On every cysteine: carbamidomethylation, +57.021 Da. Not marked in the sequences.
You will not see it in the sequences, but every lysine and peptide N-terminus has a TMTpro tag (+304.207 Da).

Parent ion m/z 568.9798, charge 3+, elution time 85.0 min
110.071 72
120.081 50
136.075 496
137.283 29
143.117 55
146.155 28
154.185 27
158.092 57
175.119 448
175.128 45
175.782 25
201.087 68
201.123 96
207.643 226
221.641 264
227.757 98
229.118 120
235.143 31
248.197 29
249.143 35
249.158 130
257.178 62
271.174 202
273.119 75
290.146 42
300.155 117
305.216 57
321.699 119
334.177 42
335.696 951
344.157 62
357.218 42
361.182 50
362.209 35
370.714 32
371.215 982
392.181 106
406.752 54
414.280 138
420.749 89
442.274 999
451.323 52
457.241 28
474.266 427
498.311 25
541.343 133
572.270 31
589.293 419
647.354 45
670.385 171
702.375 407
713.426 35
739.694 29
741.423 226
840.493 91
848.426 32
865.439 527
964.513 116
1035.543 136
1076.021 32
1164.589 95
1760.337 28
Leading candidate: HVEAVYIDIADR
Probability correct: 0.99
Chemical formula: C70[13C]7H122N18[15N]2O23
Theoretical neutral mass: 1703.9167 Da
Error: +0.5 ppm
Bond coverage: 11 of 11
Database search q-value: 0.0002
From protein: Phosphatidylinositol transfer protein alpha isoform (PITPNA, Q00169)
Position in protein: 135-146
Observed mass: 1703.918 Da
Stretches of unproven order: none
Peak labels:
442.274 → b(1)
371.215 → b(4)(2+)
335.696 → b(3)(2+)
865.439 → y(7)
136.075 → Imm-Y
175.119 → y(1)
474.266 → y(4)
589.293 → y(5)
702.375 → y(6)
221.641 → b(1)(2+)
741.423 → b(4)
271.174 → b(2)(2+)
670.385 → b(3)
414.280 → a(1)
1035.543 → y(9)
541.343 → b(2)
229.118 → internal-VE
300.155 → internal-VEA
964.513 → y(8)
392.181 → internal-YID
201.123 → internal-VE-CO
1164.589 → y(10)
840.493 → b(5)
420.749 → b(5)(2+)
273.119 → y(2)-NH3
110.071 → Imm-H
201.087 → internal-EA
344.157 → y(3)-NH3
305.216 → cleaved tag
158.092 → y(1)-NH3
361.182 → y(3)
334.177 → internal-AVY
290.146 → y(2)
713.426 → a(4)
362.209 → b(4)-H2O(2+)
572.270 → y(5)-NH3
457.241 → y(4)-NH3

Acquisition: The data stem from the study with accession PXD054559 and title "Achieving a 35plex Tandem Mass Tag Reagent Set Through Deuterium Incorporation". The sample was taken from Homo sapiens. Conditions of this sample: material: cells. The peptides result from digestion with trypsin. Fragmentation mode: HCD.